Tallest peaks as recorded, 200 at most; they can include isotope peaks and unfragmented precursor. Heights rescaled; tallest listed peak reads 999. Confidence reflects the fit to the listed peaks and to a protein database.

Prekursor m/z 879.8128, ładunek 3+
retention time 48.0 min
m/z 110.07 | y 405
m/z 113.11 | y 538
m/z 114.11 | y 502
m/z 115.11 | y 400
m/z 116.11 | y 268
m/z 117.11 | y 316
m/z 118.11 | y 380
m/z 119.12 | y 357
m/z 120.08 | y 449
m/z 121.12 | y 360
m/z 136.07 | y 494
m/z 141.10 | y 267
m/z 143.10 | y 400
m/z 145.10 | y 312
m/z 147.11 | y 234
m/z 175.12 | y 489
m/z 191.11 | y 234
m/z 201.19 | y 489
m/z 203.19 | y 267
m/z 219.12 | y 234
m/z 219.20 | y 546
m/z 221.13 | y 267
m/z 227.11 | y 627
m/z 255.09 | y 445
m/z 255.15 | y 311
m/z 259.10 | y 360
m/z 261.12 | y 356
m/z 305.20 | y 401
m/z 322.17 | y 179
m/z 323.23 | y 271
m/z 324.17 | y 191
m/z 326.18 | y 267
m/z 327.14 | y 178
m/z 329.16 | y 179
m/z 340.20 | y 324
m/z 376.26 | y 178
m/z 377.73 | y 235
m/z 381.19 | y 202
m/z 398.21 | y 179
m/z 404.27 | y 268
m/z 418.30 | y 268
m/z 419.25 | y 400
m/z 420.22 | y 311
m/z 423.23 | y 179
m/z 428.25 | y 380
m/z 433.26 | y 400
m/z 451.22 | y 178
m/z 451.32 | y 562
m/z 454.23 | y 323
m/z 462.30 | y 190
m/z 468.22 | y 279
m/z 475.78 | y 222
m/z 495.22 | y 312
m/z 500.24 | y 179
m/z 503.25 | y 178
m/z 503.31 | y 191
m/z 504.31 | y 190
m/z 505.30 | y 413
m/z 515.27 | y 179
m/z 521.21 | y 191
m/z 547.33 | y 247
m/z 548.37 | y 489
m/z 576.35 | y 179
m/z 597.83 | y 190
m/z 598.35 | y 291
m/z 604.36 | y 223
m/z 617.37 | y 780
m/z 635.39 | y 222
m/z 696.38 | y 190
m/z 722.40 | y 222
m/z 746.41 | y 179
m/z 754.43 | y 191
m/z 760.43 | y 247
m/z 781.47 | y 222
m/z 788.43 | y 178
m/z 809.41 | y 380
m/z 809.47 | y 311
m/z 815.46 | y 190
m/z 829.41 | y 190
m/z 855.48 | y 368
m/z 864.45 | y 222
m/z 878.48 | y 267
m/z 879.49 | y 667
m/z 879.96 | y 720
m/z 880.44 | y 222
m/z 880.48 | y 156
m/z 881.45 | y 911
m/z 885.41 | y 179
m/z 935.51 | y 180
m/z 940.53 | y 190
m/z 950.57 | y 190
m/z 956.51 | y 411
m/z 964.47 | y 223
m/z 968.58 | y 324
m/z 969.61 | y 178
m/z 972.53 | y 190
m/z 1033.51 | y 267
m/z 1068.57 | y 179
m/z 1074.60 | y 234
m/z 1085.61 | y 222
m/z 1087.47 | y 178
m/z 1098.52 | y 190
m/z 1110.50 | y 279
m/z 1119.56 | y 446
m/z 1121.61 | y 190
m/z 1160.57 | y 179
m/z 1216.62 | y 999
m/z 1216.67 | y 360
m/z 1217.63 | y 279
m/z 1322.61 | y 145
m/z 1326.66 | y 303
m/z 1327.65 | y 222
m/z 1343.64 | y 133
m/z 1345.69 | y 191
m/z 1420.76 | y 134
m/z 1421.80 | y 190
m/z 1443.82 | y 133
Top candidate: [iTRAQ8plex]-QALHTLPEVQPYFSSSLFIR
Assignment confidence: 99%
Theoretical neutral mass: 2636.4269 Da
Mass error: -3.9 ppm
Share of listed intensity explained: 35%
Bonds covered: 12 of 19
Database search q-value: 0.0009
Observed mass: 2636.417 Da
Order taken from the database: A2-H4, P7-E8, V9-Q10, L17-I19
Peak identities: [(110.07, "immonium H"), (113.11, "reporter"), (114.11, "reporter"), (115.11, "reporter"), (116.11, "reporter"), (117.11, "reporter"), (118.11, "reporter"), (119.12, "reporter"), (136.07, "immonium Y"), (175.12, "y1"), (377.73, "b4^2"), (419.25, "b5-H2O^2"), (423.23, "ALHT internal"), (428.25, "b5^2"), (433.26, "b1"), (475.78, "b6-H2O^2"), (495.22, "PYFS internal"), (548.37, "y4"), (597.83, "b8^2"), (617.37, "y5-H2O"), (635.39, "y5"), (722.40, "y12^2"), (809.47, "y7"), (855.48, "b5"), (950.57, "b6-H2O"), (956.51, "y8"), (968.58, "b6"), (1119.56, "y9"), (1216.62, "y10"), (1217.63, "y10 iso1"), (1326.66, "y11-H2O"), (1327.65, "y11-NH3"), (1421.80, "b10")]

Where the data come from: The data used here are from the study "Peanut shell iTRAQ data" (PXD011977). Sample species: Arachis hypogaea. The sample: run type: fraction series; material: shell; extract: high-pH reversed-phase peptide fraction; itraq channels: mixed treatment conditions. Proteins were digested with trypsin. Mass spectrometer: TripleTOF 5600.